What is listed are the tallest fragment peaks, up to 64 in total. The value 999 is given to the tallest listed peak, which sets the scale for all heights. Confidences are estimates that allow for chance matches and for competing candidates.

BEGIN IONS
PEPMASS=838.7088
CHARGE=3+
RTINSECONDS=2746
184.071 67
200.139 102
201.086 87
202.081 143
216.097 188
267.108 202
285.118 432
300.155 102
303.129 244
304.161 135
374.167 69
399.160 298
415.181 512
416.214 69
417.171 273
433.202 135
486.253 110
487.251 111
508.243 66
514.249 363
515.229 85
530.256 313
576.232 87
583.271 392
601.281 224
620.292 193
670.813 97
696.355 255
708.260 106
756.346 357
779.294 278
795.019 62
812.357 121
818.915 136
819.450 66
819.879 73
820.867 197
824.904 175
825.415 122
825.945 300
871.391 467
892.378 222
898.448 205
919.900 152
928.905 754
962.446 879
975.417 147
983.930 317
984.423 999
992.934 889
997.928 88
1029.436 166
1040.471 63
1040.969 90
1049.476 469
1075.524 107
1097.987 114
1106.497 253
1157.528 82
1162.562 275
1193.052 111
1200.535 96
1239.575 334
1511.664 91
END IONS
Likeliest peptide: [Carbamyl]-ASTNIQDTEGNTPLHLAC[Carbamidomethyl]DEER - secure, 99%
Mods: carbamylation on the N-terminus and carbamidomethylation on C18 | Molecular formula: C100H160N32O42S | Theoretical neutral mass: 2513.1089 Da | Mass error: -1.7 ppm | Bond coverage: 17 of 21 | Protein: 26S proteasome non-ATPase regulatory subunit 10 (PSMD10, O75832) | Protein's organism: Homo sapiens | Order not shown by the fragments: G10-N11, P13-L14, C18-D19, E21-R22
Peak annotations: 984.423 is y17-NH3++, 992.934 is y17++, 928.905 is y16++, 1049.476 is y18++, 871.391 is y15++, 285.118 is b3-H2O, 756.346 is y13++, 1239.575 is y10, 983.930 is y17-H2O++, 530.256 is b5, 399.160 is b4-H2O, 779.294 is y6, 417.171 is b4, 1106.497 is y19++, 303.129 is b3, 892.378 is y7, 820.867 is y14++, 620.292 is y10++, 216.097 is internal TN, 1029.436 is y8, 919.900 is y16-H2O++, 202.081 is b2, 433.202 is y3, 304.161 is y2, 812.357 is y14-NH3++, 1097.987 is y19-NH3++, 708.260 is y5, 670.813 is y11++, 1200.535 is y21++, 1040.969 is y18-NH3++, 416.214 is internal STNI, 184.071 is b2-H2O, 1040.471 is y18-H2O++

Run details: Source species: Homo sapiens. The sample: strain: BT-474; material: cultured breast cancer cells; extract: full proteome, hydrophilic strong anion exchange fractionation; fraction: 18. For digestion, trypsin was used. MS2 fragmentation method: HCD.